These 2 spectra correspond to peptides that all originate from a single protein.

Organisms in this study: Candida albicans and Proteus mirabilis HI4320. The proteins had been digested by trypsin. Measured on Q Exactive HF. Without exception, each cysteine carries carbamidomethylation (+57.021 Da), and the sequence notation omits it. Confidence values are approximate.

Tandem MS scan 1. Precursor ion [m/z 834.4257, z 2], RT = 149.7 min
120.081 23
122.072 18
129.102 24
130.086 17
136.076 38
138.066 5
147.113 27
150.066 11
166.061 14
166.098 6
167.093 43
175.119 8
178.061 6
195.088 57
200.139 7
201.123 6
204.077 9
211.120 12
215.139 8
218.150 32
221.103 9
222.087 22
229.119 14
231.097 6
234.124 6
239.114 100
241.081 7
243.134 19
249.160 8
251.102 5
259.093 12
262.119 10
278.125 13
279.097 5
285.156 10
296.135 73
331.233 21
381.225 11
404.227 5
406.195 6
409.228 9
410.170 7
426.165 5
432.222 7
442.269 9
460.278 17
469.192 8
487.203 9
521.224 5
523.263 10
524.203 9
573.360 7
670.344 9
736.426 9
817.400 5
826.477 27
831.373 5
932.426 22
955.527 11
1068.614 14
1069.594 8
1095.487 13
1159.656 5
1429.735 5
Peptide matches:
* THGINFFDYIELAK (0.99)
Assigned peaks:
120.08 → imm F
129.10 → y1-H2O
130.09 → y1-NH3
136.08 → imm Y
147.11 → y1
167.09 → internal-HG-CO
195.09 → internal-HG
200.14 → y2-H2O
201.12 → y2-NH3
211.12 → a2
215.14 → internal-IE-CO
218.15 → y2
221.10 → b2-H2O
234.12 → internal-NF-CO
239.11 → b2
243.13 → internal-IE
251.10 → internal-DY-CO
262.12 → internal-NF
278.13 → b3-H2O
279.10 → internal-DY
285.16 → internal-GIN
296.14 → b3
331.23 → y3
406.20 → internal-YIE
410.17 → internal-FFD
426.17 → internal-FDY
432.22 → internal-GINF
442.27 → y4-H2O
460.28 → y4
521.22 → internal-DYIE
523.26 → b5
573.36 → y5
736.43 → y6
817.40 → b7
932.43 → b8
1095.49 → b9
1429.74 → y12

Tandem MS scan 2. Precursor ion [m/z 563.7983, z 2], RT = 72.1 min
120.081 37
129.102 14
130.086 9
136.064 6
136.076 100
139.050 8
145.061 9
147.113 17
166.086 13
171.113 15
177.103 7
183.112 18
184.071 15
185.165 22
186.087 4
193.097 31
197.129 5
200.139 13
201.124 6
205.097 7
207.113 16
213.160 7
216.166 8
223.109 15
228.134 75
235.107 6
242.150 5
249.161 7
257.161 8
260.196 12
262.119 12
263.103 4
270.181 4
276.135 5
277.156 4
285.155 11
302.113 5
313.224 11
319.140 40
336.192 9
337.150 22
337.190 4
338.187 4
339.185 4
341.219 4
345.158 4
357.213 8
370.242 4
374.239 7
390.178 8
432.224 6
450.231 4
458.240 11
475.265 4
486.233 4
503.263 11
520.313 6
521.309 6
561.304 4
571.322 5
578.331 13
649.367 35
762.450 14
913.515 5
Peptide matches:
* GSGYIAGFNLK (0.99)
Assigned peaks:
120.08 → imm F
129.10 → y1-H2O
130.09 → y1-NH3
136.08 → imm Y
145.06 → b2
147.11 → y1
184.07 → b3-H2O
242.15 → internal-IAG
260.20 → y2
276.14 → internal-AGF
319.14 → internal-GFN
357.21 → y3-NH3
374.24 → y3
390.18 → internal-AGFN
432.22 → internal-GFNL
521.31 → y4
561.30 → y5-NH3
578.33 → y5
649.37 → y6
762.45 → y7

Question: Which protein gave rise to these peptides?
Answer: Conjugal transfer protein (taxB, B1VJ57, Proteus mirabilis).

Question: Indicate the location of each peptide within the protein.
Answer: THGINFFDYIELAK (204-217), GSGYIAGFNLK (441-451).

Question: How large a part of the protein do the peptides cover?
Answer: Sequence coverage is 4% (25 of 617 residues).